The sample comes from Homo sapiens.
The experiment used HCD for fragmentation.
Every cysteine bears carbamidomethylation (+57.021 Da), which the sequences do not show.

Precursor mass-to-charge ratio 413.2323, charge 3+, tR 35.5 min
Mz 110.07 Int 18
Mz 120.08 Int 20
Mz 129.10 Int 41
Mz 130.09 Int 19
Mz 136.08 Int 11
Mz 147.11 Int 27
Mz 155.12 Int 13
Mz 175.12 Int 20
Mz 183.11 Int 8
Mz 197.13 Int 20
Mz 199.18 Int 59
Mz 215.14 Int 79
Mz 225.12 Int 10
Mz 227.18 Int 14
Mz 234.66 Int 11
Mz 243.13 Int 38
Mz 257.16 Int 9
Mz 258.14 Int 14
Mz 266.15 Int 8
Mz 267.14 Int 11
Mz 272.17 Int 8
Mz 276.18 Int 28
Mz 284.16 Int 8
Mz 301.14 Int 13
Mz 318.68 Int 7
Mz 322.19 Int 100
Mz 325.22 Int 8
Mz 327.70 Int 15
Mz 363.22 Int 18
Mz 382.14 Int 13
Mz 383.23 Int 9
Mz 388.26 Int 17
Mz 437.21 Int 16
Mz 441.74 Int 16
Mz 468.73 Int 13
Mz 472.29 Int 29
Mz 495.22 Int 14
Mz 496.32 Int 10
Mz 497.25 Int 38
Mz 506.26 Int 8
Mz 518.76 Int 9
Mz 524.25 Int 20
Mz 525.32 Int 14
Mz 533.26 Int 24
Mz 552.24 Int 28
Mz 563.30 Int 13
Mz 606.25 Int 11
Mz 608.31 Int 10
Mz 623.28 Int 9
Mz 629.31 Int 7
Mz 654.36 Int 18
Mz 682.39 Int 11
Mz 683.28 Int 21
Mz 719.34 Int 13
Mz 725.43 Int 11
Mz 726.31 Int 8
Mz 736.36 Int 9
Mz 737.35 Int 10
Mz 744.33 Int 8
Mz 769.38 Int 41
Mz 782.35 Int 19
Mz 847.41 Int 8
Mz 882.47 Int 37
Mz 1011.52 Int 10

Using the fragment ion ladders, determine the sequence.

The precursor ion (m/z 413.2323, charge 3+) has a neutral mass of 1236.675 Da.

Take water plus a proton (19.018) as the start and read the y series from the C-terminus:
y1 147.11: +128.09 = K
y3 388.26: +241.15 = possibly L/I + Q
y4 525.32: +137.06 = H
y5 654.36: +129.04 = E
y6 769.38: +115.02 = D
y7 882.47: +113.09 = L/I
y8 1011.52: +129.05 = E
What remains between the final y ion and the whole peptide (MH+)? 226.16 = tentatively L/I + L/I

These steps get as far as [226.16 Da]ELDEH[241.15 Da]K, leaving the gaps open. Leu and Ile weigh the same, so both are written L.

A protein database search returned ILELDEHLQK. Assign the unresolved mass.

IL weighs 226.168, for the gap of 226.16.
LQ weighs 241.143, for the gap of 241.15.
Peptide mass: 1236.671 Da (calculated).

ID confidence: very high, 99%
Assigned peaks: 110.07 is H immonium, 129.10 is y1-H2O, 130.09 is y1-NH3, 147.11 is y1, 199.18 is a2, 227.18 is b2, 257.16 is y2-H2O, 258.14 is y2-NH3, 318.68 is y5-H2O(2+), 382.14 is DEH internal, 388.26 is y3, 441.74 is y7(2+), 497.25 is y8-H2O(2+), 506.26 is y8(2+), 525.32 is y4, 654.36 is y5, 769.38 is y6, 882.47 is y7, 1011.52 is y8